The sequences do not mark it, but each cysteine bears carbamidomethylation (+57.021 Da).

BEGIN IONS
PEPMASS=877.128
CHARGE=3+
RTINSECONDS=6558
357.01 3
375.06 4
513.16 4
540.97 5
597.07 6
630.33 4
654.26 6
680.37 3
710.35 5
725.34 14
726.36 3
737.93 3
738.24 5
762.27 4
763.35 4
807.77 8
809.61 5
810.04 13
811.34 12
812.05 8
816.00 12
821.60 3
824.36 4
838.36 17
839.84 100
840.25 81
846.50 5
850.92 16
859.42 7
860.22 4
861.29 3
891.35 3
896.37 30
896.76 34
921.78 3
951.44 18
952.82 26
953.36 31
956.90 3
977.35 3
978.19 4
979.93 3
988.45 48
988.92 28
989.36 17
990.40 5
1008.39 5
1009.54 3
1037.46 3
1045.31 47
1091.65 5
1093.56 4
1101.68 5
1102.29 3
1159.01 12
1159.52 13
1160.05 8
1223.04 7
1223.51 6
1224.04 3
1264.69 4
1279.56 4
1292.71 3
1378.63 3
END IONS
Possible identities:
#1 ALQDIIAILGM(+15.99)DELSEEDKIAVAR, probability 99%
Modifications: oxidation on M11; Theoretical neutral mass: 2628.3680 Da; Explained intensity: 52%; Bond coverage: 12 of 23; Stretches of unproven order: E13-R24
What each peak is: 654.26 b6, 680.37 y12 2+, 725.34 b7, 726.36 b7 isotope, 737.93 y13 2+, 810.04 y22-H2O 3+ or y22-NH3 3+, 811.34 y14 2+, 816.00 y22 3+, 838.36 b8, 839.84 y15 2+, 896.76 y16 2+, 951.44 b9, 953.36 y17 2+, 988.45 y18 2+, 1008.39 b10, 1009.54 b10 isotope, 1045.31 y19 2+, 1101.68 y20 2+, 1159.52 y21 2+, 1223.04 y22 2+, 1279.56 y23 2+

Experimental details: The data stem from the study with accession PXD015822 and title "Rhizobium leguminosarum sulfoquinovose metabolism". Sampled organism(s): Rhizobium cf. leguminosarum. Sample details: material: whole cell lysate; treatment: sulfoquinovose. The proteins underwent trypsin digestion. Fragmentation: CID; instrument: LTQ Orbitrap Elite. Fragment tolerance: 0.5 m/z.